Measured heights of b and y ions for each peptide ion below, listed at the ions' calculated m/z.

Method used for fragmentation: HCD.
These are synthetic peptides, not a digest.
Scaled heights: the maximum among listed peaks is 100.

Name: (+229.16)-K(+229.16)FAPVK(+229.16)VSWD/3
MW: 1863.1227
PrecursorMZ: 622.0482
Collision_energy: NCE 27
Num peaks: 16
294.218 12 b1++
320.124 6 y2
367.752 16 b2++
403.270 100 b3++
501.331 7 b5++
530.305 10 y7++
587.428 2 b1
679.960 11 b6++
729.494 9 b7++
734.497 2 b2
773.010 8 b8++
805.534 4 b3
863.482 4 y5
1059.604 28 y7
1130.641 3 y8
1277.709 3 y9

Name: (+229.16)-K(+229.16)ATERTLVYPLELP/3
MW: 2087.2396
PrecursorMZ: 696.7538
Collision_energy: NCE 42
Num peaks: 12
116.071 100 y1
229.155 18 y2
522.832 6 b5++
573.356 11 b6++
587.428 7 b1
629.898 40 b7++
679.432 72 b8++
760.964 80 b9++
809.490 28 b10++
866.032 30 b11++
930.553 22 b12++
1357.857 4 b8

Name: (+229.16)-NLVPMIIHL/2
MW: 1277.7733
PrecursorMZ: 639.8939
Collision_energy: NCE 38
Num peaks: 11
269.161 67 y2
344.213 9 b1
382.245 6 y3
457.297 37 b2
556.366 100 b3
574.347 2 b8++
653.418 3 b4
723.422 2 y6
784.459 47 b5
897.543 33 b6
1010.627 14 b7

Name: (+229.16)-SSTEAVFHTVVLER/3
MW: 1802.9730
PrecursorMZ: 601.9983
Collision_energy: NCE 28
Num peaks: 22
175.119 43 y1
304.162 7 y2
417.246 14 y3
427.248 80 y7++
500.782 40 y8++
505.282 3 b3
516.314 33 y4
544.782 66 b8++
585.835 38 y10++
595.306 67 b9++
615.382 62 y5
634.325 35 b4
644.840 15 b10++
694.375 16 b11++
705.362 74 b5
716.430 100 y6
750.917 4 b12++
804.430 82 b6
815.438 15 b13++
853.489 39 y7
951.498 50 b7
1000.557 17 y8

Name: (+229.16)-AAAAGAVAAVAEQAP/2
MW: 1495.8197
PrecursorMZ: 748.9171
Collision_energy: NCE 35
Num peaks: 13
116.071 14 y1
187.108 14 y2
301.207 8 b1
443.282 11 b3
514.319 6 b4
571.340 11 b5
642.377 100 b6
741.446 56 b7
812.483 58 b8
883.520 94 b9
982.588 33 b10
1053.625 11 b11
1182.668 11 b12

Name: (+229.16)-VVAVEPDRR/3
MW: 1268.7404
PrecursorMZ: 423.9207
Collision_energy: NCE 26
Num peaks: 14
166.114 100 y2++
175.119 17 y1
272.154 93 y4++
329.239 9 b1
331.220 8 y2
336.675 8 y5++
428.307 12 b2
471.262 10 y8++
499.344 63 b3
543.300 21 y4
548.322 13 b8++
598.413 51 b4
727.455 70 b5
939.535 46 b7

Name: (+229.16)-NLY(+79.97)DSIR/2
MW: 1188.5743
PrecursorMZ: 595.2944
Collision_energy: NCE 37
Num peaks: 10
175.119 100 y1
288.203 14 y2
344.213 31 b1
375.235 83 y3
457.297 21 b2
490.262 5 y4
700.327 9 b3
815.354 26 b4
846.376 4 y6
902.386 14 b5

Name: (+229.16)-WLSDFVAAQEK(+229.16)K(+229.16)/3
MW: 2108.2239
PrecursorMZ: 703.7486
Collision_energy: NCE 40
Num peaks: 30
367.270 17 y2++
376.276 34 y1
416.250 67 b1
431.792 5 y3++
495.821 10 y4++
529.334 31 b2
531.340 15 y5++
566.858 18 y6++
616.366 17 b3
689.927 23 y8++
731.393 100 b4
733.534 18 y2
747.440 5 y9++
790.956 16 y10++
847.498 18 y11++
862.576 15 y3
867.485 4 b11++
878.461 54 b5
990.635 16 y4
1048.567 21 b7
1061.672 25 y5
1119.604 12 b8
1132.709 34 y6
1231.777 10 y7
1247.662 5 b9
1376.705 5 b10
1378.846 4 y8
1493.873 2 y9
1580.905 5 y10
1693.989 2 y11